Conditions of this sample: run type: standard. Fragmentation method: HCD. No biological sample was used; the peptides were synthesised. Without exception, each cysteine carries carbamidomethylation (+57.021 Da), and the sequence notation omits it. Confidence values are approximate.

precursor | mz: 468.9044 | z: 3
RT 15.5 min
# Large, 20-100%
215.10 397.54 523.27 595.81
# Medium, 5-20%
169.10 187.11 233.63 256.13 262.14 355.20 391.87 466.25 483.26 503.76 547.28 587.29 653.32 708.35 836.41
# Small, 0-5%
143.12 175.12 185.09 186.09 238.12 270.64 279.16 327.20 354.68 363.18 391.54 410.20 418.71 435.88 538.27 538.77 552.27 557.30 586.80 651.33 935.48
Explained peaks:
175.12	y(1) +R
466.25	y(4) +PGH
233.63	y(4)^2
523.27	y(5) +G
262.14	y(5)^2
651.33	y(6) +Q
708.35	y(7) +G
354.68	y(7)^2
836.41	y(8) +Q
418.71	y(8)^2
935.48	y(9) +V
503.76	y(10)^2 +A
547.28	y(11)^2 +S
595.81	y(12)^2 +P
397.54	y(12)^3
653.32	y(13)^2 +D
435.88	y(13)^3
215.10	b(2) +VD
410.20	y(8)-NH3^2
538.27	y(11)-H2O^2
538.77	y(11)-NH3^2
586.80	y(12)-H2O^2
587.29	y(12)-NH3^2
187.11	a(2)
185.09	int(PS)
186.09	int(QG)
238.12	int(PSA-H2O)
256.13	int(PSA)
355.20	int(PSAV)
483.26	int(PSAVQ)
Possible identities:
1. VDPSAVQGQGPGHR (prob. 0.99)
Precursor error: +0.6 ppm | Matched intensity: 90% | Precursor neutral mass: 1403.691 Da | Stretches of unproven order: P11-H13